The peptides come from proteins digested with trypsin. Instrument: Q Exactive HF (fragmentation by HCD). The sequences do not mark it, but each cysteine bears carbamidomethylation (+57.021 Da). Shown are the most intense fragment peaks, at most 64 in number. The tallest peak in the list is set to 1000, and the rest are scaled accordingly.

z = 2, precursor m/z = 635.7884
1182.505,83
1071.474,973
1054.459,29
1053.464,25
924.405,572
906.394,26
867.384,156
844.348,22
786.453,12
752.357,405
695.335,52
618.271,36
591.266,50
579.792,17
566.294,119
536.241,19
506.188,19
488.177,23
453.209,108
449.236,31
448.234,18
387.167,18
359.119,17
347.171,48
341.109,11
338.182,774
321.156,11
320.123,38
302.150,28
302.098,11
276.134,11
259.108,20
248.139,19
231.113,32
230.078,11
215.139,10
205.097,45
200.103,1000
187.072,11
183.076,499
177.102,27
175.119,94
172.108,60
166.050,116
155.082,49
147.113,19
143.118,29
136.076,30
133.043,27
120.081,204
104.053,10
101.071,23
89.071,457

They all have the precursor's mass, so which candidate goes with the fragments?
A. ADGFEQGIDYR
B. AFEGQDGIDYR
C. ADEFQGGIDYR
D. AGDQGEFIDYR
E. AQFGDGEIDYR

E
Looking at matched b and y ions, we get 5 for A, 4 for B, 5 for C, 4 for D and 12 for E.

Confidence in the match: 99%
Peak labels:
101.071 immonium Q
120.081 immonium F
136.076 immonium Y
172.108 a2
175.119 y1
177.102 internal-FG-CO
183.076 b2-NH3
187.072 internal-GE
200.103 b2
205.097 internal-FG
230.078 internal-GDG
248.139 internal-QF-CO
276.134 internal-QF
302.098 internal-DGE
320.123 internal-FGD
321.156 y2-NH3
338.182 y2
347.171 b3
359.119 internal-GDGE
387.167 b4-NH3
453.209 y3
536.241 y9++
566.294 y4
591.266 y10-H2O++
695.335 y5
752.357 y6
867.384 y7
906.394 y8-H2O
924.405 y8
1053.464 y9-H2O
1054.459 y9-H2O isotope
1071.474 y9
1182.505 y10-NH3